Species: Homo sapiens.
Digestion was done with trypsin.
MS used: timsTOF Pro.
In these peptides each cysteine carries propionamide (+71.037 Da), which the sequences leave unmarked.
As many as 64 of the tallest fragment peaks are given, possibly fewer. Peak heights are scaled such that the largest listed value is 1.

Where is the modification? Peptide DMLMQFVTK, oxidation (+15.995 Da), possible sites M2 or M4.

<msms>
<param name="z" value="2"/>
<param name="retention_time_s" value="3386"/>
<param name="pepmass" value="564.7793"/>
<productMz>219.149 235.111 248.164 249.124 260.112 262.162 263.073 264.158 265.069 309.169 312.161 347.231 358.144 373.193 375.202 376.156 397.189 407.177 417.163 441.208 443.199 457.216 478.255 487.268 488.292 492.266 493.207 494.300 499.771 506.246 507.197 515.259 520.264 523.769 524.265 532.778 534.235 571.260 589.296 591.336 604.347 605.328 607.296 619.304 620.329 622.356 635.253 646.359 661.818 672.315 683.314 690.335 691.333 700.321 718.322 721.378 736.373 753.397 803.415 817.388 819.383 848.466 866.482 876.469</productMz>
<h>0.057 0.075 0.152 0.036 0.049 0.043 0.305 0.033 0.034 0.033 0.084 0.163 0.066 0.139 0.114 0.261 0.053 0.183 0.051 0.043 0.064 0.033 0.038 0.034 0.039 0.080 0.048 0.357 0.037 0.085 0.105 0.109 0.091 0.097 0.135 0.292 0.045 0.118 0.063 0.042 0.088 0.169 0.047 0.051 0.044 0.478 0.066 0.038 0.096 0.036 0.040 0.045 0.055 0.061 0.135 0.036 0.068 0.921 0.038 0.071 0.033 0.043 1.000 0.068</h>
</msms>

Evidence: b2 at 263.073, y6 at 753.397 and y7 at 866.482. Fits M2. Does not fit M4. M2 is the site: DM(ox)LMQFVTK.

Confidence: 99%
Labelled peaks: y7 = 866.482, y6 = 753.397, y5 = 622.356, y4 = 494.300, b2 = 263.073, precursor-64^2 = 532.778, b3 = 376.156, int MQF = 407.177, y5-17 = 605.328, y3 = 347.231, y2 = 248.164, int LMQ = 373.193, b6-64 = 718.322, b5-64 = 571.260, int QFV = 375.202, b4 = 507.197, int LMQF = 520.264, y5-18 = 604.347, int MQFV = 506.246, y6-17 = 736.373, b5 = 635.253, b3-18 = 358.144, b4-64 = 443.199, y7-18 = 848.466